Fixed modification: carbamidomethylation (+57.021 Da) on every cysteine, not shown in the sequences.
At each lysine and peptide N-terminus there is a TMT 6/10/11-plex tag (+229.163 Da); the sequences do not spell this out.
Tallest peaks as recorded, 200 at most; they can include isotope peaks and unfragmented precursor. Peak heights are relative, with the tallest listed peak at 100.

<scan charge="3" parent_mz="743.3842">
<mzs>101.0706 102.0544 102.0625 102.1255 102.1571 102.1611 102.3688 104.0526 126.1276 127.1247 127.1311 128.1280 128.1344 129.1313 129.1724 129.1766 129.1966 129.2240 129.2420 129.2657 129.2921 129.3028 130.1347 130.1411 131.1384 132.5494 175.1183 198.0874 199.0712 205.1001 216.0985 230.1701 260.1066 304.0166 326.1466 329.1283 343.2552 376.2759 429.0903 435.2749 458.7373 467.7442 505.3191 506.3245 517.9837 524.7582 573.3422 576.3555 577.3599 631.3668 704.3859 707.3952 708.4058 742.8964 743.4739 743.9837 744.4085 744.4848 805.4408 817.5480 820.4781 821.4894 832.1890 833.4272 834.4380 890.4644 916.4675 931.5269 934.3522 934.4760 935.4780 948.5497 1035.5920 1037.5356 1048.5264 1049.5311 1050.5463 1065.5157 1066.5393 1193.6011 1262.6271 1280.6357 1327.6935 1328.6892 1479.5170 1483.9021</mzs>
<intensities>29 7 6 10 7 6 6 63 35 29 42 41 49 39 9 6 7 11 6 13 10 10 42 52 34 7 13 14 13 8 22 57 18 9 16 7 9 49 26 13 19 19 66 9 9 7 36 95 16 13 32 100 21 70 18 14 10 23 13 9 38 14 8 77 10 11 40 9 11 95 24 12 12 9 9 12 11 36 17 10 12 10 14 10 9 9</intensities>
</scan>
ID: LTEMETMQSQLMAEK (secure)
Molecular formula: C88[13C]8H164N20[15N]2O31S3 | Theoretical neutral mass: 2227.1304 Da | Error: +0.2 ppm | Intensity explained: 66% | Cleavages seen: 11 of 14 | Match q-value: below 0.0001 | Protein: Myosin-9 (Myh9, Q62812) | Position in protein: 868-882 | Order taken from the database: T2-E3, Q8-Q10
Explained peaks:
m/z 101.0706: Q immonium
m/z 102.0544: E immonium
m/z 104.0526: M immonium
m/z 126.1276: reporter ion
m/z 127.1247: reporter ion
m/z 127.1311: reporter ion
m/z 128.1280: reporter ion
m/z 128.1344: reporter ion
m/z 129.1313: reporter ion
m/z 130.1347: reporter ion
m/z 130.1411: reporter ion
m/z 131.1384: reporter ion
m/z 198.0874: int QS-18
m/z 216.0985: int QS
m/z 230.1701: intact tag
m/z 260.1066: int MQ
m/z 343.2552: b1
m/z 376.2759: y1
m/z 505.3191: y2
m/z 506.3245: y2 isotope
m/z 573.3422: b3
m/z 576.3555: y3
m/z 577.3599: y3 isotope
m/z 704.3859: b4
m/z 707.3952: y4
m/z 820.4781: y5
m/z 833.4272: b5
m/z 834.4380: b5 isotope
m/z 916.4675: b6-18
m/z 934.4760: b6
m/z 935.4780: b6 isotope
m/z 1065.5157: b7

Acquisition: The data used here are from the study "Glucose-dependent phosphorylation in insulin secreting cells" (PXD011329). The sample was obtained from Rattus norvegicus. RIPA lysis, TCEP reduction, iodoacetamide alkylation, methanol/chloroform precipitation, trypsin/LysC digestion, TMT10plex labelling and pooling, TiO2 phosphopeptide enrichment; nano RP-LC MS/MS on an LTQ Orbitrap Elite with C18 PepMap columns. Digestion was done with trypsin. The measurements were made on LTQ Orbitrap Elite.